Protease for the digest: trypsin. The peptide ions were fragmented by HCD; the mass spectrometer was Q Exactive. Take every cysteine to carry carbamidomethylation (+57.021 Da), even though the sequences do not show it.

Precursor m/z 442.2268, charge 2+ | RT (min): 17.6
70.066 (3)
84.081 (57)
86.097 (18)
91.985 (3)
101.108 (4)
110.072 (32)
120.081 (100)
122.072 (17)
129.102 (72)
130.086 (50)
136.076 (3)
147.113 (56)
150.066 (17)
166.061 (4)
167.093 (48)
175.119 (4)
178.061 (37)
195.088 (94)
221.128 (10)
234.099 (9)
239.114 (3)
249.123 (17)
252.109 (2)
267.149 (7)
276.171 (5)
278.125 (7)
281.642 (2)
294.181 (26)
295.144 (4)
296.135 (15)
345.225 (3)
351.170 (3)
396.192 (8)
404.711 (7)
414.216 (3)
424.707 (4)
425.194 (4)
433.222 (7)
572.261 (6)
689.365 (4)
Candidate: GHTFFFK [0.98]
Mods: none | Calculated monoisotopic mass: 882.4388 Da | Precursor mass error: +0.3 ppm | Bonds covered: 4 of 6 | Residues whose order the peaks leave open: G1-H2
Fragment ions: 84.081 -> immonium K-NH3, 101.108 -> immonium K, 110.072 -> immonium H, 120.081 -> immonium F, 129.102 -> y1-H2O, 130.086 -> y1-NH3, 147.113 -> y1, 167.093 -> a2, 195.088 -> b2, 221.128 -> int(TF-CO), 239.114 -> int(HT), 249.123 -> int(TF), 267.149 -> int(FF-CO), 276.171 -> y2-H2O, 278.125 -> b3-H2O, 294.181 -> y2, 295.144 -> int(FF), 296.135 -> b3, 396.192 -> int(TFF), 404.711 -> y6-H2O^2+, 425.194 -> b4-H2O, 433.222 -> precursor-H2O^2+, 572.261 -> b5-H2O, 689.365 -> y5